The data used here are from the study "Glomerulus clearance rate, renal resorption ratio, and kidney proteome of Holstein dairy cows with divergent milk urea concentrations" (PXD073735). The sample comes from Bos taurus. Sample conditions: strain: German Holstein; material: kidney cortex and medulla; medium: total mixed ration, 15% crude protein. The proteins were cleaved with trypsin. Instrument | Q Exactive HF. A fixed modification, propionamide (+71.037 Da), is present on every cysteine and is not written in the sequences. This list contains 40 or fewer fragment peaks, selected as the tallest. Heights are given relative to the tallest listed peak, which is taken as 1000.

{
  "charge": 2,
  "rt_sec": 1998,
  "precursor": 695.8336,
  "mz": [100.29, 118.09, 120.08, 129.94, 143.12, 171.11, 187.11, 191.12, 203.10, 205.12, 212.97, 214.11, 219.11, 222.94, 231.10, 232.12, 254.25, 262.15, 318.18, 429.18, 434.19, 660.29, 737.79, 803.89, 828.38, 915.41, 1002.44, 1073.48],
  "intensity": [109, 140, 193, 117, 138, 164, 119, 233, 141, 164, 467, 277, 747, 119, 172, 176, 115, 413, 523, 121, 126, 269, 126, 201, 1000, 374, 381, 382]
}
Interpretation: FAVASSPAPEGDSR
Estimated probability: 0.99
PTMs: none
Chemical formula: C59H91N17O22
Precursor error: +0.1 ppm
Cleavages seen: 8 of 13
Protein's organism: Bos taurus
Neutral mass: 1389.653 Da
Peak labels:
y2	262.15
y4	434.19
y6	660.29
y8	828.38
y9	915.41
y10	1002.44
y11	1073.48
b2	219.11
b3	318.18
a2	191.12
internal AV-CO	143.12
internal AV	171.11
F immonium	120.08